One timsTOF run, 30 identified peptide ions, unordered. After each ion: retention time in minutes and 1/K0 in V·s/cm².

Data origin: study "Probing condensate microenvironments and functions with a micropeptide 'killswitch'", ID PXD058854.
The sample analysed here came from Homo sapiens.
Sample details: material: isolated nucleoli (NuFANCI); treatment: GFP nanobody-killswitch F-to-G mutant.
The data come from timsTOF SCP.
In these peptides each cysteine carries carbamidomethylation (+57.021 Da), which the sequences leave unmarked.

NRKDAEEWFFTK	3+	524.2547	31.6	0.807
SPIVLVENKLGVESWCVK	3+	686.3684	43.8	0.905
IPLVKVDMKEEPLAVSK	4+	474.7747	37.4	0.812
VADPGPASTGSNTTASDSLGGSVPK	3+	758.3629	25.3	1.009
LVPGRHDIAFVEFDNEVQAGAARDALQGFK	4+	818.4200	45.6	1.010
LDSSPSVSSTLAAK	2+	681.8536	24.3	0.953
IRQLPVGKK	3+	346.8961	12.8	0.666
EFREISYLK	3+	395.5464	28.2	0.739
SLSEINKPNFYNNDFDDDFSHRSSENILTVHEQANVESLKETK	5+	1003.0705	39.6	1.127
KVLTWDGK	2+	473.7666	20.2	0.798
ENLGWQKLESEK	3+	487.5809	27.0	0.782
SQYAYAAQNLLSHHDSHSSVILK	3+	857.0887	33.9	1.035
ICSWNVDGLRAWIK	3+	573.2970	47.4	0.852
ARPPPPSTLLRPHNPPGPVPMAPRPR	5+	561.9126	29.0	0.900
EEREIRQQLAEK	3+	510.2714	13.3	0.788
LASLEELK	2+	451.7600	28.7	0.802
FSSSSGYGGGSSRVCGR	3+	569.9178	13.9	0.855
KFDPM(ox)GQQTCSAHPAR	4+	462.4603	16.5	0.765
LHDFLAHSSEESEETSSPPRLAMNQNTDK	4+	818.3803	29.1	1.026
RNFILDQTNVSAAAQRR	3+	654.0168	27.9	0.914
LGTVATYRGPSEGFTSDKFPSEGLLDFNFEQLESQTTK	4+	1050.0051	55.2	1.024
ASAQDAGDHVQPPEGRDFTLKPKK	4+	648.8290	20.8	0.893
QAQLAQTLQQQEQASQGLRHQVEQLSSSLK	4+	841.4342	45.7	0.995
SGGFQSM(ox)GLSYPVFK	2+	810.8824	40.6	1.040
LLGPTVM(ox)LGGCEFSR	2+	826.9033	41.0	1.047
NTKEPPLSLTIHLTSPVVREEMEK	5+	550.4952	40.8	0.874
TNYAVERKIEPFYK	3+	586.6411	27.5	0.839
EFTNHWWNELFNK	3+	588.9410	49.5	0.782
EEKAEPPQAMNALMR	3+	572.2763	30.0	0.787
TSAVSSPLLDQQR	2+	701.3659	27.3	0.960